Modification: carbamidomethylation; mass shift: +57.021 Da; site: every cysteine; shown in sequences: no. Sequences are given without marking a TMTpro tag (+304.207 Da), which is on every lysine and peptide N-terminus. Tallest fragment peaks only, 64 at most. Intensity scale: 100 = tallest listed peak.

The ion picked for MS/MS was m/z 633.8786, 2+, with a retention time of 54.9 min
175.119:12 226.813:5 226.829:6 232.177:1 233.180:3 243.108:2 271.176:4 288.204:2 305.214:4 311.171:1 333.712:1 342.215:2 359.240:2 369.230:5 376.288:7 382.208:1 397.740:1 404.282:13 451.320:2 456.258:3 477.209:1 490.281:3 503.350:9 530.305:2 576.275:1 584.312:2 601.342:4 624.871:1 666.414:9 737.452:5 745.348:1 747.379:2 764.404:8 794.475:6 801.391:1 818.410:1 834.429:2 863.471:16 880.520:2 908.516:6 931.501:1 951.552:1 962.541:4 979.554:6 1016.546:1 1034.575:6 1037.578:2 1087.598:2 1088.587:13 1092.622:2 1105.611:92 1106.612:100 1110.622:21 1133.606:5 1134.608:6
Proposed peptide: VVYAGNALR (confident)
Share of listed intensity explained: 30%
Assigned peaks: 175.119 = y1; 243.108 = int(AGN); 271.176 = y2-NH3; 288.204 = y2; 305.214 = cleaved tag; 342.215 = y3-NH3; 359.240 = y3; 376.288 = a1; 404.282 = b1; 456.258 = y4-NH3; 503.350 = b2; 530.305 = y5; 584.312 = y6-NH3; 601.342 = y6; 624.871 = parent-H2O^2+; 666.414 = b3; 737.452 = b4; 747.379 = y7-NH3; 764.404 = y7; 794.475 = b5; 863.471 = y8; 880.520 = a6; 908.516 = b6; 951.552 = a7; 979.554 = b7

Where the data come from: Digest: trypsin. The spectra were recorded on Orbitrap Fusion Lumos.